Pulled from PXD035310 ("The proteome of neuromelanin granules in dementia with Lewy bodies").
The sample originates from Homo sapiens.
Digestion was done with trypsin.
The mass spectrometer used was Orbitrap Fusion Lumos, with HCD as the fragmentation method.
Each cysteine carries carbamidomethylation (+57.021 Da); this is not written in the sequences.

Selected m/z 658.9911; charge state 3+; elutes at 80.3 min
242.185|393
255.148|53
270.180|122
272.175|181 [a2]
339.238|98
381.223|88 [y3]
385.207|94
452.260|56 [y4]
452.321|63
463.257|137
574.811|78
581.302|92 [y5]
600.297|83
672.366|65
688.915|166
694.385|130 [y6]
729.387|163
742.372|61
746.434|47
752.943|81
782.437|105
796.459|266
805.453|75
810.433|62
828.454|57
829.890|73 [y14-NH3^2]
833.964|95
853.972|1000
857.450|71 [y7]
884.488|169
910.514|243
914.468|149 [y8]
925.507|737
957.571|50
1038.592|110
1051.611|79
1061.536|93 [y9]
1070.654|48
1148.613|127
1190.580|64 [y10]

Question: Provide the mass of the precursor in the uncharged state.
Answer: The neutral mass is 1973.951 Da, from (m/z − 1.00728) × 3.

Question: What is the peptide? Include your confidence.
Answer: WIQDEIEFGYIEAPHK
Reliability: 99%

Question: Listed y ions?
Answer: y3, y4, y5, y6, y7, y8, y9 and y10.